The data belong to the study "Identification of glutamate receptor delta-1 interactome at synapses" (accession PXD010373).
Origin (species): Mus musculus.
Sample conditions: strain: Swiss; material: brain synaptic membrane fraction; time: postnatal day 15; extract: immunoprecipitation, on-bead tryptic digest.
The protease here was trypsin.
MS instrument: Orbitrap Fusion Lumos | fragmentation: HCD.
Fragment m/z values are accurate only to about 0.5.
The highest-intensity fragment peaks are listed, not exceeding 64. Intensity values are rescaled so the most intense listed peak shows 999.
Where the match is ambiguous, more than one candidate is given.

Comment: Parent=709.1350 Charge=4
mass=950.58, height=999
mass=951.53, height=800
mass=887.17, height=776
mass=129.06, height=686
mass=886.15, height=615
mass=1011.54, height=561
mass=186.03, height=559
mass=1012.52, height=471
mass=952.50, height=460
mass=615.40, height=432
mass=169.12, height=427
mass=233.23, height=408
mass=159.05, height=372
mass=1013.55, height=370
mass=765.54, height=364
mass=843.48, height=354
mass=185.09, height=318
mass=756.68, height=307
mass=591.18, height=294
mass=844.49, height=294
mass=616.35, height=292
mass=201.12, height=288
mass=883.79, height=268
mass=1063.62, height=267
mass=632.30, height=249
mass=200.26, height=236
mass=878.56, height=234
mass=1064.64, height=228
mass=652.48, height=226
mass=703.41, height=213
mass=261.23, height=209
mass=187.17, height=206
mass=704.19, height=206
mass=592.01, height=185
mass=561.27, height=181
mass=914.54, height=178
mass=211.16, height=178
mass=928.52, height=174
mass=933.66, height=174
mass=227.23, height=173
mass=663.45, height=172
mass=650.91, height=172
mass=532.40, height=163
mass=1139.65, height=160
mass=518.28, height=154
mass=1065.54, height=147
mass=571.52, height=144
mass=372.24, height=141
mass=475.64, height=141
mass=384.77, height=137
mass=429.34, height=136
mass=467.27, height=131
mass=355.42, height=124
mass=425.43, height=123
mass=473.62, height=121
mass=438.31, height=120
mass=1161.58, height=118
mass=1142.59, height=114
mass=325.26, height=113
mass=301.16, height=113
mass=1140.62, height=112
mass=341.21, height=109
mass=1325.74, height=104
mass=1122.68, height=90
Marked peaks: 129.06 (y1-H2O), 159.05 (imm. W), 169.12 (b2-NH3), 186.03 (b2), 518.28 (y5), 532.40 (b10 2+), 615.40 (y6), 843.48 (y8), 883.79 (y24 3+), 886.15 (y16 2+), 914.54 (y9), 933.66 (y17-H2O 2+ or b9-NH3), 950.58 (b9), 1011.54 (y10), 1063.62 (b10), 1064.64 (b10 M+1), 1122.68 (y11-NH3), 1139.65 (y11), 1140.62 (y11 M+1), 1161.58 (y21 2+)
Leading candidate: GQLGRPILDIPYWNAKPAPMPNIGSK - probable, 90%
Modifications: none; Formula: C130H205N35O34S; Precursor mass error: +0.0 ppm; Cleavages seen: 10 of 25; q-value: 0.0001; Protein: E3 ubiquitin-protein ligase MYCBP2 (Mycbp2, Q7TPH6); Taxon: Mus musculus